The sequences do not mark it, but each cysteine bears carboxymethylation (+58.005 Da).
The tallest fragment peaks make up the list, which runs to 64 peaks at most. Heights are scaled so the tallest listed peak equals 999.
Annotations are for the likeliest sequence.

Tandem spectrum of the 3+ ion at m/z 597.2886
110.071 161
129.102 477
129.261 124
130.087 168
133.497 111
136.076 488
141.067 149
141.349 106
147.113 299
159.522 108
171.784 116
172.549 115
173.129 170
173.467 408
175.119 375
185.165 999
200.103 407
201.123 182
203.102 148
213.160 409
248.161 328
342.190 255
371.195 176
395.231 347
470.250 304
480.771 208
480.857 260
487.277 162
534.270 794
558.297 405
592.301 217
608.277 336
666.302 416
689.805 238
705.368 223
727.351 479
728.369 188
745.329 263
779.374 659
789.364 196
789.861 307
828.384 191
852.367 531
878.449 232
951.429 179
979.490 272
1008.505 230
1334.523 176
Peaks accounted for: y1+ +K (147.113), y2+ +T (248.161), y3+ +F (395.231), y4+ +Y (558.297), y5+ +F (705.368), b3+ +RAN (342.190), b4+ +Q (470.250), b6+ +QE (727.351), y1-H2O+ (129.102), y1-NH3+ (130.087), b10-NH3++ (608.277), b11-NH3++ (689.805), immonium Y (136.076)
Sequence: RANQQETEQFYFTK [99%]
PTMs: none; Monoisotopic mass: 1788.8431 Da; Explained intensity: 31%; Cleavages seen: 8 of 13; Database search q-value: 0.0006; Source protein: SLIT-ROBO Rho GTPase-activating protein 2 (SRGAP2, O75044); Organism: Homo sapiens; Order not fixed by the main ion series: R1-N3, Q5-E6, T7-Q9

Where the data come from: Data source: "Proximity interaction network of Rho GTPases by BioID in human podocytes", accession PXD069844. The analysed material came from Homo sapiens. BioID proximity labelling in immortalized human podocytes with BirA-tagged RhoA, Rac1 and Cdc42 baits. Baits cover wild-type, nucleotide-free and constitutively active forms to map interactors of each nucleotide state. The sample: material: immortalized podocytes, streptavidin pulldown; treatment: BioID bait Rac1; genotype: nucleotide-free mutant. Digestion: trypsin. Which instrument? Orbitrap Fusion.